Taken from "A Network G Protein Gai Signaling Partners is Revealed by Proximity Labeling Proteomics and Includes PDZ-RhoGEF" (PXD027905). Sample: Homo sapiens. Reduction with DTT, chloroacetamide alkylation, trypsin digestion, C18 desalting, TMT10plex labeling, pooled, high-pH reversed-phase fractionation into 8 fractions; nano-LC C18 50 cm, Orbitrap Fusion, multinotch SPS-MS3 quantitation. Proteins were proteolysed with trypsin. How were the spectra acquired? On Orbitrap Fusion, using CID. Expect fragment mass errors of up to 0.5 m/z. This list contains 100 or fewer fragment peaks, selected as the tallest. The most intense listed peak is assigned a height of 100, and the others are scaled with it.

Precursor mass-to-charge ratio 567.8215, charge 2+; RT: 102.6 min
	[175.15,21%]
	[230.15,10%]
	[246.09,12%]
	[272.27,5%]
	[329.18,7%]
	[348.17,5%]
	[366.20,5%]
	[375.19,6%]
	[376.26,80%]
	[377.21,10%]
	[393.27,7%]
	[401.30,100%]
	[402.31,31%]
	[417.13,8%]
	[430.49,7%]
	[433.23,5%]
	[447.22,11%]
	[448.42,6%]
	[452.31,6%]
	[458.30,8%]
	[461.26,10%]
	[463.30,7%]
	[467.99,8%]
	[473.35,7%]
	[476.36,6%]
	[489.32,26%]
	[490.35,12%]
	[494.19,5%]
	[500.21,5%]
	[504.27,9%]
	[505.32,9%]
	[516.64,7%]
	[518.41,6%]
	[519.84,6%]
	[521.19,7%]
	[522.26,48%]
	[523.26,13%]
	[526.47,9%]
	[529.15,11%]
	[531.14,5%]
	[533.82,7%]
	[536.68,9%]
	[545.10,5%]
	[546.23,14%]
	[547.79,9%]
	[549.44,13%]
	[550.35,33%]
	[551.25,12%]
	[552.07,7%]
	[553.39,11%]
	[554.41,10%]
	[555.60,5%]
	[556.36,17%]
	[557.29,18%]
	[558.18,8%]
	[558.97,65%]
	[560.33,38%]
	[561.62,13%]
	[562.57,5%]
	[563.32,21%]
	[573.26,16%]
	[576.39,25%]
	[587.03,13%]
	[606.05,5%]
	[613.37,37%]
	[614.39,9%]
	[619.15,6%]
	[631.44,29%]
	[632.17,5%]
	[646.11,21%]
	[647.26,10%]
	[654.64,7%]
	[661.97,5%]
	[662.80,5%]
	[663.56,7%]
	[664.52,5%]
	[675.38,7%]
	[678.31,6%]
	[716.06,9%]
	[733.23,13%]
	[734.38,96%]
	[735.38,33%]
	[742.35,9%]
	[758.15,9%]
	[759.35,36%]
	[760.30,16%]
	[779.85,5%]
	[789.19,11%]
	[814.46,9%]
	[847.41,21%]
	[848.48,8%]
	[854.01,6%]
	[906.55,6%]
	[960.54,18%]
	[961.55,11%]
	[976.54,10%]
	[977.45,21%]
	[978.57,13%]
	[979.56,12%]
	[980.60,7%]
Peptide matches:
1. [TMT6plex]-YEPDLLR (0.98)
Modified residues: a TMT 6/10/11-plex tag on the N-terminus
Theoretical neutral mass: 1133.6284 Da
Precursor mass error: +0.1 ppm
Cleavages seen: 5 of 6
Source protein: BCL-6 corepressor-like protein 1 (BCORL1, Q5H9F3)
Residues: 1766-1772
Precursor neutral mass: 1133.628 Da
Fragment matches:
175.15,y1
393.27,b1
401.30,y3
402.31,y3 13C
504.27,b2-H2O
522.26,b2
523.26,b2 13C
558.97,precursor-H2O^2
613.37,y5
614.39,y5 13C
734.38,b4
735.38,b4 13C
742.35,y6
847.41,b5
848.48,b5 13C
960.54,b6
961.55,b6 13C